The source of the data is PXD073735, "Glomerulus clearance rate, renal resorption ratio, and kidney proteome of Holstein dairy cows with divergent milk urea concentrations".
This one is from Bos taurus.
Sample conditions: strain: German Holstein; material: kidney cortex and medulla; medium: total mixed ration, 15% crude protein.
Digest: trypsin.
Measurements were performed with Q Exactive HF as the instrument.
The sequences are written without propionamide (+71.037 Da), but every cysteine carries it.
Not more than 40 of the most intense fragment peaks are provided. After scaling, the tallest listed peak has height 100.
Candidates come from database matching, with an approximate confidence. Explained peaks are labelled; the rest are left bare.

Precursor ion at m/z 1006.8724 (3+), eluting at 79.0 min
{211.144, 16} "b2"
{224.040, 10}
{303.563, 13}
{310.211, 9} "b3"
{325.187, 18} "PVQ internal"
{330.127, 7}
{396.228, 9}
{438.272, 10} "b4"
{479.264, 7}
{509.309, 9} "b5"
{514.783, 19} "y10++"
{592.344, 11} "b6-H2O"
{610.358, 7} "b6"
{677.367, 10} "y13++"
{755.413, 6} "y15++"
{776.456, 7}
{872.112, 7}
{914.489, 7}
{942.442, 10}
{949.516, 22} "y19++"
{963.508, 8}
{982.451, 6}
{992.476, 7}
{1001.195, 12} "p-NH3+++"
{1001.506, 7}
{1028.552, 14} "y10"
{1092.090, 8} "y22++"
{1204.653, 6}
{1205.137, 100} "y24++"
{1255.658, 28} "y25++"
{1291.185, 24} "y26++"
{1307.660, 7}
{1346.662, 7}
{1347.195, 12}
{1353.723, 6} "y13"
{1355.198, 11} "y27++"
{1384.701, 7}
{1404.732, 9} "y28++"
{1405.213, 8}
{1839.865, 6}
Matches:
* LPVQATPEGLDAAFVGVPLDIGTSNRPGAR, high
Formula: C133H216N38O42 | Calculated monoisotopic mass: 3017.5934 Da | Error: +0.6 ppm | Share of listed intensity explained: 69% | Bond coverage: 10 of 29 | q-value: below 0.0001 | Source protein: Guanidino acid hydrolase, mitochondrial (AGMAT, A0A3Q1N858) | Species: Bos taurus | Precursor neutral mass: 3017.595 Da